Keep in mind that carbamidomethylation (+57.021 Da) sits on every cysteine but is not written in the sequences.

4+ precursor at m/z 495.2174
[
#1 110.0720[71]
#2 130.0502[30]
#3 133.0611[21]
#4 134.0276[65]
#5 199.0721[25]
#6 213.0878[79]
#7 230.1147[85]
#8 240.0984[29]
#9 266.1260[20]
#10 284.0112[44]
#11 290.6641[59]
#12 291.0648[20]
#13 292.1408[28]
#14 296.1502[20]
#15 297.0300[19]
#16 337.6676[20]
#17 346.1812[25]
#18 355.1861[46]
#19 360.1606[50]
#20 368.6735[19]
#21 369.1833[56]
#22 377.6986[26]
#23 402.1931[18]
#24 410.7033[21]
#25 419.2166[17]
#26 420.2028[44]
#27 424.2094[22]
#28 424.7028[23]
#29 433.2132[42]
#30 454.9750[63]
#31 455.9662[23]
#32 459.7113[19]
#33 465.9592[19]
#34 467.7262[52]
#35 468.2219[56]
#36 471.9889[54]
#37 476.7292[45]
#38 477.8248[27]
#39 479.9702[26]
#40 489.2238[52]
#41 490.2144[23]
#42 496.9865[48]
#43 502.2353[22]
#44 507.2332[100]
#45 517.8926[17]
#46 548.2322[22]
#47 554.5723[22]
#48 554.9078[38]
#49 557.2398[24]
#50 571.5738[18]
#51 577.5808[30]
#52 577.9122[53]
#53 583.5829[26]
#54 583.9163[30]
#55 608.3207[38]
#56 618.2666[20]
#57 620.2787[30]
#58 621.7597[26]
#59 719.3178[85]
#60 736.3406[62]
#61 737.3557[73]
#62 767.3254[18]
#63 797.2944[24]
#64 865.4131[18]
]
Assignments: y1 +N at 133.06, y2 +P at 230.11, y7 at 736.34, y7++ at 368.67, b5 at 608.32, b6 +E at 737.36, b6++ at 369.18, b9++ +Q[Deamidated]SC at 557.24, b10++ +E at 621.76, b13++ +PGH at 767.33, b14+++ +Q at 554.57, b15+++ +S at 583.58, y2-NH3 at 213.09, y7-NH3 at 719.32, y7-NH3++ at 360.16, b5-NH3++ at 296.15, b7-H2O++ at 424.70, b9-H2O++ at 548.23, int. PGH at 292.14, int. PGHQ at 420.20, int. PGHQS at 507.23, imm H at 110.07, b14+++ 13C at 554.91, b15+++ 13C at 583.92
Best candidate: HKENVEQ[Deamidated]SCEPGHQSPN [0.95]
PTMs: deamidation on Q7; Precursor error: +6.2 ppm; Matched intensity: 45%; Source protein: Semaphorin-7A (SEMA7A, O75326); Species: Homo sapiens; Precursor neutral mass: 1976.840 Da; Residues the ladder does not order: H1-V5, Q7-C9, P11-H13

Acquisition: Sampled organism(s): Homo sapiens. Method used for fragmentation: HCD.